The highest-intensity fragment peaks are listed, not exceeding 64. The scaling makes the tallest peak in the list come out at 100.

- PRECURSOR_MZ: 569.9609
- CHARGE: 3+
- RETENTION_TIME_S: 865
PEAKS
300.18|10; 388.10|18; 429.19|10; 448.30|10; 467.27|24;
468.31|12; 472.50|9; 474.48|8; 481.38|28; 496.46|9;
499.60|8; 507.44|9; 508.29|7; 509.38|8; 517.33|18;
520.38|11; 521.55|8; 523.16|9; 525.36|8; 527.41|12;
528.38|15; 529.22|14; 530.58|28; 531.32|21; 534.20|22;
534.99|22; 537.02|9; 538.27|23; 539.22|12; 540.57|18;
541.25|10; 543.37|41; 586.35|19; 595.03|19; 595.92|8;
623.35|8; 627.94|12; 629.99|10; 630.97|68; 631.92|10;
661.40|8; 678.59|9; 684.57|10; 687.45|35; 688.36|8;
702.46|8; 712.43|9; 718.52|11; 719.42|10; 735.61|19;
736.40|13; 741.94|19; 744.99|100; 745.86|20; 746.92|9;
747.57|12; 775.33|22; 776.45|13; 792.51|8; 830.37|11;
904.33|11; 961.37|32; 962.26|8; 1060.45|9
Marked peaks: y6 at 661.40, y7 +G at 718.52, y8 +G at 775.33, y8++ at 388.10, y9 +E at 904.33, y10 +G at 961.37, y10++ at 481.38, y11 +V at 1060.45, y13++ +AE at 630.97, y14++ +L at 687.45, y15++ +D at 744.99, b4 at 448.30, b7 +AEV at 747.57, y4 or b9++ at 467.27, y5-H2O or y12-H2O++ at 586.35, y8 isotope at 776.45, y10 isotope at 962.26
Potential peptides:
1. SK[Label:2H(4)]DLAEVGEGGGHSQAR[Label:13C(6)] | high, 99%
Elemental formula: C62[13C]6H108[2H]4N24O27 | Precursor error: +1.6 ppm | Explained intensity: 41% | Cleavages seen: 9 of 16 | Protein match: 182 kDa tankyrase-1-binding protein (TNKS1BP1, Q9C0C2) | Organism: Homo sapiens | Residues the ladder does not order: S1-K2, A5-E6, G12-R17

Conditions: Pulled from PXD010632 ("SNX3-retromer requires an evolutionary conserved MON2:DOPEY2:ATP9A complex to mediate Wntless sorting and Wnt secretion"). The sample was obtained from Homo sapiens. Recorded for this sample: strain: RPE-1; material: cell lysate; extract: GFP nanotrap immunoprecipitation; silac channels: GFP (light), GFP-SNX3 (medium), GFP-SNX12 (heavy). Cleavage enzyme: trypsin. For these measurements the instrument was LTQ Orbitrap Velos and fragmentation was done by CID. Expect fragment mass errors of up to 0.5 m/z.